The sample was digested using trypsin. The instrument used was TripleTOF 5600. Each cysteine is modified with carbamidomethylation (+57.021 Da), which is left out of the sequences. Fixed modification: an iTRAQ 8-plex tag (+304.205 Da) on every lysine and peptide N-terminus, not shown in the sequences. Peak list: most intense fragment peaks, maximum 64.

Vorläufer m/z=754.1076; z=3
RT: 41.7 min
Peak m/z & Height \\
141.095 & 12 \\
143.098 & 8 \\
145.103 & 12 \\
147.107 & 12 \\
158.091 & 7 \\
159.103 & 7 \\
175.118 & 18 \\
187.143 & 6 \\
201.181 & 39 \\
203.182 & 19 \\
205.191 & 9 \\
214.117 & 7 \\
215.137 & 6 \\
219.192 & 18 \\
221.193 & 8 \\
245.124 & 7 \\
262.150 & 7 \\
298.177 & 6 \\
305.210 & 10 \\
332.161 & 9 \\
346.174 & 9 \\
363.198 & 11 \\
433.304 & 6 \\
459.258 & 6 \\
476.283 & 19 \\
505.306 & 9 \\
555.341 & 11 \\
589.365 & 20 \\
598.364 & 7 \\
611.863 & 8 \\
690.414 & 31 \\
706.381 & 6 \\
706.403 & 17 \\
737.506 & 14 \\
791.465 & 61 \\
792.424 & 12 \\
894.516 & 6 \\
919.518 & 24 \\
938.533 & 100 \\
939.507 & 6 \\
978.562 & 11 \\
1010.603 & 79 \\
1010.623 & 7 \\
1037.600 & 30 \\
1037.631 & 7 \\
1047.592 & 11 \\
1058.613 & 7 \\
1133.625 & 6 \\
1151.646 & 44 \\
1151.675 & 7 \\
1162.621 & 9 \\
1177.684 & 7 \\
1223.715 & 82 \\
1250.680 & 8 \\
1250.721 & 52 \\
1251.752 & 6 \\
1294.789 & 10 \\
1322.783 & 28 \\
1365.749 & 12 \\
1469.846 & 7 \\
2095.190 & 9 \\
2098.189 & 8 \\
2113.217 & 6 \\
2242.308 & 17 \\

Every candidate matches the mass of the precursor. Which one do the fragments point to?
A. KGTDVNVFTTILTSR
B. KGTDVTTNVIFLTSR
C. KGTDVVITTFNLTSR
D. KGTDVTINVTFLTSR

A
Number of matched b and y ions: 18 for A, 10 for B, 11 for C and 10 for D.

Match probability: 0.99
What each peak is: [(158.091, "y1-NH3"), (175.118, "y1"), (187.143, "TI-CO internal"), (214.117, "VN internal"), (215.137, "TI internal"), (245.124, "y2-NH3"), (262.150, "y2"), (305.210, "intact tag"), (346.174, "y3-NH3"), (363.198, "y3"), (459.258, "y4-NH3"), (476.283, "y4"), (555.341, "b5++"), (589.365, "y5"), (690.414, "y6"), (737.506, "b1"), (791.465, "y7"), (938.533, "y8"), (1010.603, "b4"), (1037.600, "y9"), (1133.625, "y10-H2O"), (1151.646, "y10"), (1223.715, "b6"), (1250.721, "y11"), (1294.789, "a7"), (1322.783, "b7"), (1365.749, "y12"), (1469.846, "b8")]